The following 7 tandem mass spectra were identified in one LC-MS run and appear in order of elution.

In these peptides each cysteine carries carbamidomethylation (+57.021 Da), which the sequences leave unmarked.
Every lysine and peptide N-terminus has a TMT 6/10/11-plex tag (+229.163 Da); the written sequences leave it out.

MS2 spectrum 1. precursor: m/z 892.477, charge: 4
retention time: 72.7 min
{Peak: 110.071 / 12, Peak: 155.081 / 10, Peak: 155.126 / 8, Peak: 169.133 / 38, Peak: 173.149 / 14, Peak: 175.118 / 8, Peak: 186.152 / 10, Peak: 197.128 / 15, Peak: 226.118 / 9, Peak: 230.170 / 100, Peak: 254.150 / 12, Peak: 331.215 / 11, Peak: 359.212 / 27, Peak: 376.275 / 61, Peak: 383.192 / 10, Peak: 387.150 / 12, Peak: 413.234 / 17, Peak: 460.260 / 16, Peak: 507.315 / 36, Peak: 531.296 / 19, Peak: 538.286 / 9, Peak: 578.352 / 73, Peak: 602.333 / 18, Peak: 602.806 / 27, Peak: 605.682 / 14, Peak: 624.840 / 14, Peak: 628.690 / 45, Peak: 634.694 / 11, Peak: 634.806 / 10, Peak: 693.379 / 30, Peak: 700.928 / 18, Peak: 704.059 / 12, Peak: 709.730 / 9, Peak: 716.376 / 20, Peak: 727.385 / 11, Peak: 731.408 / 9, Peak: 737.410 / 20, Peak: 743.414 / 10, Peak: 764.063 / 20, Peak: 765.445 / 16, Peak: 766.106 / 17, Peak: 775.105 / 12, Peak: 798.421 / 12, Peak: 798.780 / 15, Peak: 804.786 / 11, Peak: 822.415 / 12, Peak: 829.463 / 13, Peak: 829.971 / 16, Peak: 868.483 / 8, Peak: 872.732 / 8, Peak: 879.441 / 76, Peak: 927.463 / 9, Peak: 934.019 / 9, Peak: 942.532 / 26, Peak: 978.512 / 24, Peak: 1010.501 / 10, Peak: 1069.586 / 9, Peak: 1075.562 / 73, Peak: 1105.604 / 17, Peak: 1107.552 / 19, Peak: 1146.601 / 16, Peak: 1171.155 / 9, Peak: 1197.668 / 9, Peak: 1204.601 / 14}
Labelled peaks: {"169.13": "internal-PV-CO", "197.13": "internal-PV", "226.12": "internal-PQ", "230.17": "whole tag", "254.15": "internal-PVG", "331.22": "a1", "359.21": "b1", "376.28": "y1", "383.19": "internal-PVGE", "460.26": "b2", "507.32": "y2", "531.30": "b3", "538.29": "y8²⁺", "578.35": "y3", "602.33": "b4", "605.68": "b13³⁺", "693.38": "y4", "700.93": "b10²⁺", "716.38": "b6", "765.45": "b11²⁺", "822.42": "y5", "829.46": "b7", "829.97": "b12²⁺", "879.44": "y6", "942.53": "b14-H3PO4²⁺", "978.51": "y7", "1075.56": "y8", "1105.60": "b17-H3PO4²⁺", "1146.60": "y9", "1197.67": "b19-H3PO4²⁺"}
Top hit: ETAAGGLTLKEERS[+79.9663]PQTLAPVGEDAMK, 95%
Calculated mass: 3565.8672 Da
Protein: Symplekin (SYMPK, Q92797)
Neutral mass: 3565.879 Da
Order taken from the database: T8-K10, S14-L18

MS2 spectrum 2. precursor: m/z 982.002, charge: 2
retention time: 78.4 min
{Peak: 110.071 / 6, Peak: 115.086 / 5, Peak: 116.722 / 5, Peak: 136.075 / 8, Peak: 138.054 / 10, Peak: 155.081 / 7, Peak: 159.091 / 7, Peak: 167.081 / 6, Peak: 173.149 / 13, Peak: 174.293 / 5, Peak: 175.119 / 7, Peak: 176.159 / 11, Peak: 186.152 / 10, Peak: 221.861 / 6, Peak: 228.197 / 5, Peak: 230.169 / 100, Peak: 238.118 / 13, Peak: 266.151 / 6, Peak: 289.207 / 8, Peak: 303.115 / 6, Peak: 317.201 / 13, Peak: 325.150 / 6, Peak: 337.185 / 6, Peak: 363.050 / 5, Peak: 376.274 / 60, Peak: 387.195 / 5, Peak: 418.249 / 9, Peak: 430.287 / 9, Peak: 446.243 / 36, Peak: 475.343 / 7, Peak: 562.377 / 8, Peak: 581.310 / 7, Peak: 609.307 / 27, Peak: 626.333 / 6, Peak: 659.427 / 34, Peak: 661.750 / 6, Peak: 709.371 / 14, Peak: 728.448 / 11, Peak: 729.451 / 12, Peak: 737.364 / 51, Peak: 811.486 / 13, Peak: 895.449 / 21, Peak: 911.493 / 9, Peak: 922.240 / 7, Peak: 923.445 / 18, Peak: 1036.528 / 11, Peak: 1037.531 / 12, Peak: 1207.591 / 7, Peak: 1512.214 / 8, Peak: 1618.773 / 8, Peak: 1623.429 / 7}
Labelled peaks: {"136.08": "immonium Y", "159.09": "immonium W", "230.17": "whole tag", "289.21": "a1", "317.20": "b1", "376.27": "y1", "418.25": "a2", "446.24": "b2", "475.34": "y2", "562.38": "y3", "581.31": "a3", "609.31": "b3", "659.43": "y4", "709.37": "a4", "728.45": "y5-H3PO4", "737.36": "b4", "895.45": "a5", "923.45": "b5", "1036.53": "b6", "1037.53": "b6 iso1"}
Top hit: SEYQWITS[+79.9663]PSVK, 90% / SEYQWIT[+79.9663]SPSVK, 5%
The doubt is over which residue is modified.
Calculated mass: 1961.9905 Da
Protein: Centrosomal protein of 78 kDa (CEP78, Q5JTW2)
Neutral mass: 1961.989 Da
Order taken from the database: T7-S8

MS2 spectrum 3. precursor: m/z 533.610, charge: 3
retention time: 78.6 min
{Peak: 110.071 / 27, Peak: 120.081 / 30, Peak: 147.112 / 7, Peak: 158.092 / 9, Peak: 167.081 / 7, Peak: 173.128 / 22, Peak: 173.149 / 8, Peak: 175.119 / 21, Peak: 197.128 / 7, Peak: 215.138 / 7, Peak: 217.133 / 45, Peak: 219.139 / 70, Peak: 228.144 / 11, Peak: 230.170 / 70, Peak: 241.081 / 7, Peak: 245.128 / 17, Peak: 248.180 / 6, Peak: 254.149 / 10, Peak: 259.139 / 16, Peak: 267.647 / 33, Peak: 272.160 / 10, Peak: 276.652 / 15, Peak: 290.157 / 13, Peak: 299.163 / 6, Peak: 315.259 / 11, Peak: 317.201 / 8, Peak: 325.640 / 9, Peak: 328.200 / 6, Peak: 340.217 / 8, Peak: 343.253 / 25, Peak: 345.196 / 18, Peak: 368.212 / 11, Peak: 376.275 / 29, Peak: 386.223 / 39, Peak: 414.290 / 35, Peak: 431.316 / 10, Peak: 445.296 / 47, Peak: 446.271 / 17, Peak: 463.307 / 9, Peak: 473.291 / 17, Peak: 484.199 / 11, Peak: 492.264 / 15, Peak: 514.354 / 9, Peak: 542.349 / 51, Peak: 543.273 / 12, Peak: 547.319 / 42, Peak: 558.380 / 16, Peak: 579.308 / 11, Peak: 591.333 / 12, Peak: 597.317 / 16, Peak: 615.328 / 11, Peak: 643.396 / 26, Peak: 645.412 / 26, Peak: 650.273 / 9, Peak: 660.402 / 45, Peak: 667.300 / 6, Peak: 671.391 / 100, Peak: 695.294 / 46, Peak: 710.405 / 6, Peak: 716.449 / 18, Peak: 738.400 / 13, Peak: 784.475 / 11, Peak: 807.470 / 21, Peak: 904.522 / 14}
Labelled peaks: {"120.08": "immonium F", "158.09": "y1-NH3", "175.12": "y1", "230.17": "whole tag", "254.15": "internal-ITG-H2O", "259.14": "y2-NH3", "272.16": "internal-ITG", "317.20": "b1", "386.22": "b2-H3PO4", "446.27": "y4", "484.20": "b2", "547.32": "y5", "597.32": "b4-H3PO4", "660.40": "y6", "667.30": "a4", "695.29": "b4", "807.47": "y7", "904.52": "y8"}
Top hit: SS[+79.9663]PNPFITGLTR, 98%
Calculated mass: 1597.8068 Da
Protein: Synaptojanin-1 (SYNJ1, O43426)
Neutral mass: 1597.808 Da
Order taken from the database: P3-N4, G9-T11

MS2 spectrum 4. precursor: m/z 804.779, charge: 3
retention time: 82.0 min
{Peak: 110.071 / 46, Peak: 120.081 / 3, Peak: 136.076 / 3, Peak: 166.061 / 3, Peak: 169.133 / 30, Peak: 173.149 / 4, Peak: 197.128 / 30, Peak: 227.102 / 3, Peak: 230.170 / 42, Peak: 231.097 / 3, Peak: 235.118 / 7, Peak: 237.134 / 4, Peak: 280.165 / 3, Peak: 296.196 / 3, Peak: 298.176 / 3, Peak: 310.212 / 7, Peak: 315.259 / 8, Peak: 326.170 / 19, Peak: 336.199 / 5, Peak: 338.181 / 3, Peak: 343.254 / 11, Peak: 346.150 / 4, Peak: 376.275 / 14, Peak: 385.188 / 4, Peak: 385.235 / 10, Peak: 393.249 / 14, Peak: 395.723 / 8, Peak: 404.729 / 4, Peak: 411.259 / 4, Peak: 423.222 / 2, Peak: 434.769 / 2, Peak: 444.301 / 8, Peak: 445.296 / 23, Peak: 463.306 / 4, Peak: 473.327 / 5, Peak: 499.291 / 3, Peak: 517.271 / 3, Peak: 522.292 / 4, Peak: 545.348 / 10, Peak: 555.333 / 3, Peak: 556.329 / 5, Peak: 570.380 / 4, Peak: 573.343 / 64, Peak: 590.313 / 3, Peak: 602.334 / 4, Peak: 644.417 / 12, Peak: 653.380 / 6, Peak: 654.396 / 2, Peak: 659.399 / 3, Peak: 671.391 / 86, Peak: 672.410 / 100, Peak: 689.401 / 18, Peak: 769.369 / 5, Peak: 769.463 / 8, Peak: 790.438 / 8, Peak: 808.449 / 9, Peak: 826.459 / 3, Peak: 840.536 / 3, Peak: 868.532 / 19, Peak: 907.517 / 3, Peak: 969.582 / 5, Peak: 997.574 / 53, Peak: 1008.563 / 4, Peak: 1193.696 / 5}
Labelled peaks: {"110.07": "immonium H", "169.13": "internal-VP-CO", "197.13": "internal-VP", "227.10": "internal-EP", "230.17": "whole tag", "231.10": "internal-TE", "235.12": "internal-HP", "237.13": "internal-VH", "296.20": "internal-VPV", "310.21": "internal-PVL", "315.26": "a1", "326.17": "internal-EVP", "336.20": "y4-H3PO4²⁺", "338.18": "internal-TVH", "343.25": "b1", "376.28": "y1", "385.19": "y4²⁺", "404.73": "y5-H3PO4²⁺", "411.26": "internal-PVLT", "423.22": "internal-PVEP", "444.30": "b2", "445.30": "y2-H3PO4", "522.29": "internal-PVEPV", "545.35": "a3", "555.33": "b3-H2O", "573.34": "b3", "644.42": "a4", "654.40": "b4-H2O", "671.39": "y4-H3PO4", "672.41": "b4", "769.37": "y4", "769.46": "b5", "808.45": "y5-H3PO4", "840.54": "a6", "868.53": "b6", "907.52": "y6-H3PO4", "969.58": "a7", "997.57": "b7", "1008.56": "y7-H3PO4", "1193.70": "b9"}
Top hit: LTEVPVEPVLTVHPES[+79.9663]K, 99%
Calculated mass: 2411.3119 Da
Protein: Pinin (PNN, Q9H307)
Neutral mass: 2411.315 Da
Order taken from the database: P8-V9, L10-H13, P14-S16

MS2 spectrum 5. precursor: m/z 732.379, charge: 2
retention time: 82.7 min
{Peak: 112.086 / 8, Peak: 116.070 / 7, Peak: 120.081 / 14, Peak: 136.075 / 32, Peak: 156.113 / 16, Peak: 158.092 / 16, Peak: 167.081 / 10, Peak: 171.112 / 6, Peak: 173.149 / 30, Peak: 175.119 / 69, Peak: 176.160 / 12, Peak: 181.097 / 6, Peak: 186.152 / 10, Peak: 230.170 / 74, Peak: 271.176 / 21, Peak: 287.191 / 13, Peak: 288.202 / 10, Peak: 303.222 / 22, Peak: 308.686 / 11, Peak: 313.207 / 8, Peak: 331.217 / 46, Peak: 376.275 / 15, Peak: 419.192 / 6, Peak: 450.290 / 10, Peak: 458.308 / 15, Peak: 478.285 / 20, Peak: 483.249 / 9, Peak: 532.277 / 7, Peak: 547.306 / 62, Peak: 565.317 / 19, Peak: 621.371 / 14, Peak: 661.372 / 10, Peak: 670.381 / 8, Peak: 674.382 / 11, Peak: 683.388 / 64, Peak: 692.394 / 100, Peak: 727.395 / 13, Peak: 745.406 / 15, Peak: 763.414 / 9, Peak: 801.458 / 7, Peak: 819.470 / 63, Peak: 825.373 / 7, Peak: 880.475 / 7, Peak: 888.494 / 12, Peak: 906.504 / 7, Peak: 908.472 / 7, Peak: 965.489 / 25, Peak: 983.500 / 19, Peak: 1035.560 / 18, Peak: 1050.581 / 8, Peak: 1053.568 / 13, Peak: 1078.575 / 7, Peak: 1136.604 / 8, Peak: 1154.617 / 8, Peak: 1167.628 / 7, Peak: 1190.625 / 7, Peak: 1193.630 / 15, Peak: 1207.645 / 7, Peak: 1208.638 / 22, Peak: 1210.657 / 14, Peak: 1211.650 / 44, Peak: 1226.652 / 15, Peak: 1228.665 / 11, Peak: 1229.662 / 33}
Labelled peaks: {"112.09": "immonium R-NH3", "120.08": "immonium F", "136.08": "immonium Y", "158.09": "y1-NH3", "171.11": "internal-GL", "175.12": "y1", "230.17": "whole tag", "271.18": "y2-NH3", "288.20": "y2", "303.22": "a1", "331.22": "b1", "419.19": "internal-PTYG", "450.29": "a2", "458.31": "y4", "478.29": "b2", "532.28": "internal-PTYGL", "547.31": "b3-H3PO4", "621.37": "y5", "683.39": "prec-H3PO4²⁺", "745.41": "b5-H3PO4", "801.46": "y7-H2O", "819.47": "y7", "825.37": "b5-H2O", "888.49": "y8-H3PO4", "908.47": "b6-H3PO4", "965.49": "b7-H3PO4", "1035.56": "y9-H3PO4", "1078.58": "b8-H3PO4"}
Top hit: TFS[+79.9663]PTYGLLR, 95%
Calculated mass: 1462.7424 Da
Protein: Synemin (SYNM, O15061)
Neutral mass: 1462.743 Da
Order taken from the database: P4-T5, G7-L8

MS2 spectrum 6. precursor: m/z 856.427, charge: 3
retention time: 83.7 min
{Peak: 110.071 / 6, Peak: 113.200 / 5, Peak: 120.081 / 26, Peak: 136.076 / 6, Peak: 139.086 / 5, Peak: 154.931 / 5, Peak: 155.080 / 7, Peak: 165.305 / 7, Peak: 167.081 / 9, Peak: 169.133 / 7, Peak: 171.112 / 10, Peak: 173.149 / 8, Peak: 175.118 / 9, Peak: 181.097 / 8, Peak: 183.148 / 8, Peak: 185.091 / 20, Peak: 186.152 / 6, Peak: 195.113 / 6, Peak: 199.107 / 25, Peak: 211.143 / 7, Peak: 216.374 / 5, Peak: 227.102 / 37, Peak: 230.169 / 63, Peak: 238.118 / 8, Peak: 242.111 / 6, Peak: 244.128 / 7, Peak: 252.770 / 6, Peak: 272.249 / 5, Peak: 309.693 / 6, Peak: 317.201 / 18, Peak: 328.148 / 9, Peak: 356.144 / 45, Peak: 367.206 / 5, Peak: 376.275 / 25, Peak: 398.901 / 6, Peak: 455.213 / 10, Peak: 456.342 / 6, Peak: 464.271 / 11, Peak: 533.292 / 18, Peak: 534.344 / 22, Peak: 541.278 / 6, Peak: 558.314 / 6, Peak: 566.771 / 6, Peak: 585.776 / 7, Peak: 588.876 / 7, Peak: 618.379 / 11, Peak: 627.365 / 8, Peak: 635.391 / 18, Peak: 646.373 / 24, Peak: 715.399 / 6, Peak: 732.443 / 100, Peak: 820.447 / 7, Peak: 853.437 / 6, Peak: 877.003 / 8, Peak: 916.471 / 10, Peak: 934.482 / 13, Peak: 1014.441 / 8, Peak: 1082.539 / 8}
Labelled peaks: {"120.08": "immonium F", "230.17": "whole tag", "317.20": "b1", "328.15": "internal-TPE", "356.14": "internal-PEE", "376.28": "y1", "455.21": "internal-PEEV", "464.27": "b2", "533.29": "b3-H3PO4", "534.34": "y3", "635.39": "y4", "646.37": "b4-H3PO4", "732.44": "y5", "934.48": "b7-H3PO4", "1014.44": "b7-H2O"}
Top hit: SFS[+79.9663]LSSNFTTPEEVPTGTK, 90% / SFSLS[+79.9663]SNFTTPEEVPTGTK, 10%
The doubt is over which residue is modified.
Calculated mass: 2566.2610 Da
Protein: Zinc finger protein with KRAB and SCAN domains 1 (ZKSCAN1, P17029)
Neutral mass: 2566.259 Da
Order taken from the database: S3-V14, G17-T18

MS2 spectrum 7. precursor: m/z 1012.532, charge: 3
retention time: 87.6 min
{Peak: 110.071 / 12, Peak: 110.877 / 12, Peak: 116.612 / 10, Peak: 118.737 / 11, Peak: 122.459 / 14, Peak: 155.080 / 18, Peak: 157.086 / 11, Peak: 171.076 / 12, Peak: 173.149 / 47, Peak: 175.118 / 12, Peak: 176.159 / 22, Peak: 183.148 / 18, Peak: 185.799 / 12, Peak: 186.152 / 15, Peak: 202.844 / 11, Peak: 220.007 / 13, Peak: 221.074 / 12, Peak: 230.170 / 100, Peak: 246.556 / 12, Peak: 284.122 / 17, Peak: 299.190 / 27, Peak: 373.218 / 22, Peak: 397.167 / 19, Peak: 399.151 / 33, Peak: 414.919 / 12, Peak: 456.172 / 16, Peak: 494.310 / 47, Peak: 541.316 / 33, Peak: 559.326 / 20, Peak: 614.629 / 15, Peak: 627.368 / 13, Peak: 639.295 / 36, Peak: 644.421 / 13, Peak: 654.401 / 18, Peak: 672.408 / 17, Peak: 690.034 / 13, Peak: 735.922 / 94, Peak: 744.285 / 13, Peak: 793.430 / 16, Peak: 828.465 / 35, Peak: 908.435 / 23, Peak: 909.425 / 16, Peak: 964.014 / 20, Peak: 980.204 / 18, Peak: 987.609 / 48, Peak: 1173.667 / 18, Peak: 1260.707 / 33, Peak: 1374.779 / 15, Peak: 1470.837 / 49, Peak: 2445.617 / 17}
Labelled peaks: {"155.08": "internal-GP", "175.12": "y1", "230.17": "whole tag", "284.12": "internal-PGE", "373.22": "y3", "397.17": "b1", "399.15": "internal-PGED", "494.31": "y7²⁺", "541.32": "b3-H3PO4", "639.30": "b3", "654.40": "b4-H3PO4", "735.92": "y12²⁺", "793.43": "y13²⁺", "828.47": "b6-H3PO4", "908.44": "b6-H2O", "987.61": "y7", "1173.67": "y9", "1260.71": "y10", "1470.84": "y12"}
Top hit: S[+79.9663]LELSSLAGPGEDPLSADSLGKPTR, 90%
Calculated mass: 3034.5630 Da
Protein: Phosphatidylinositol-3,5-bisphosphate 3-phosphatase MTMR3 (MTMR3, Q13615)
Neutral mass: 3034.574 Da
Order taken from the database: L2-E3, L4-E12, P14-L15, A17-D18, S19-K22, P23-T24

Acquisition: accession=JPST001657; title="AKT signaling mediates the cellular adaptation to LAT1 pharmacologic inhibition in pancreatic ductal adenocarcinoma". Taxonomy: Homo sapiens. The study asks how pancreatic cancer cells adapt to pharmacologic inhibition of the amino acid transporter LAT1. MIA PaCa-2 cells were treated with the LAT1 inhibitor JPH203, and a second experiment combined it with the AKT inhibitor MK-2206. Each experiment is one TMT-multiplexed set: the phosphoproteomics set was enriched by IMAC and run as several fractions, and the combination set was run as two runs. Digestion: trypsin. The spectra were recorded on Q Exactive.